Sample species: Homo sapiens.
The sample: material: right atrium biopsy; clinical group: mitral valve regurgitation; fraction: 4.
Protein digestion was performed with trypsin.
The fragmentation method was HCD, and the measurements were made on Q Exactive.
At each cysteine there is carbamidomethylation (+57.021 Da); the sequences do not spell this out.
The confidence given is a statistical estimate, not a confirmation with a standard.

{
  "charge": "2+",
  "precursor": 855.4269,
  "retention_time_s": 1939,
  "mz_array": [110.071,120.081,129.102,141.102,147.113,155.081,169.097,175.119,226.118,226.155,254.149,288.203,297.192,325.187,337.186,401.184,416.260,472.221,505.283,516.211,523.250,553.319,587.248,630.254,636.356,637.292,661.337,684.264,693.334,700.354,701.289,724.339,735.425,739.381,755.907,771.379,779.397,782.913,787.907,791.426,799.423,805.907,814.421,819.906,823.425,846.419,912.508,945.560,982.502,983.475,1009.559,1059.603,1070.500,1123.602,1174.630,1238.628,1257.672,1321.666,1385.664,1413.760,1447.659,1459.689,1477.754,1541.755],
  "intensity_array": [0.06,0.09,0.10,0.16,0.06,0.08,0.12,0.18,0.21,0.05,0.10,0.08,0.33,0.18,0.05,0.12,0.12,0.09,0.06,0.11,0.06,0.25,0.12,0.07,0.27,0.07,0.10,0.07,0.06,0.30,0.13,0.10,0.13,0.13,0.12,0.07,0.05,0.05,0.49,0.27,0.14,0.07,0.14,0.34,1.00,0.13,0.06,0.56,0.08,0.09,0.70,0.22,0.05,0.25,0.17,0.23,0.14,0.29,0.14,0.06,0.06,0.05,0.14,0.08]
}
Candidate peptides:
- APGVM(ox)DNPLVM(ox)HQLR (confidence 99%)
Mods: oxidation on M5 and oxidation on M11 | Share of listed intensity explained: 84% | Backbone bonds with an ion: 14 of 14 | Source protein: Myosin-6 (MYH6, P13533) | Protein positions: 682-696 | Organism: Homo sapiens | Order not fixed by the main ion series: none
Labelled peaks: p-CH4SO^2 at 823.425, y8 at 1009.559, y8-CH4SO at 945.560, y14-CH4SO^2 at 787.907, y14^2 at 819.906, a4 at 297.192, y5 at 700.354, y11-CH4SO at 1321.666, y5-CH4SO at 636.356, y9 at 1123.602, y4 at 553.319, y10 at 1238.628, y9-CH4SO at 1059.603, b3 at 226.118, y1 at 175.119, b4 at 325.187, y10-CH4SO at 1174.630, a2 at 141.102, y11 at 1385.664, y6 at 799.423, y13-CH4SO at 1477.754, y6-CH4SO at 735.425, p-H2O^2 at 846.419, y13-CH4SO^2 at 739.381, b7 at 701.289, y3 at 416.260, b6 at 587.248, b2 at 169.097, int. PGVM(ox) at 401.184, int. PGVM(ox)D at 516.211, int. PGV at 254.149, y11-CH4SO^2 at 661.337, b5 at 472.221, y13 at 1541.755, y2 at 288.203, int. PG at 155.081, b7-CH4SO at 637.292, y13^2 at 771.379, int. PGVM(ox)DN at 630.254, b7-NH3 at 684.264, y8^2 at 505.283, y11^2 at 693.334, y7 at 912.508, Imm-H at 110.071, b6-CH4SO at 523.250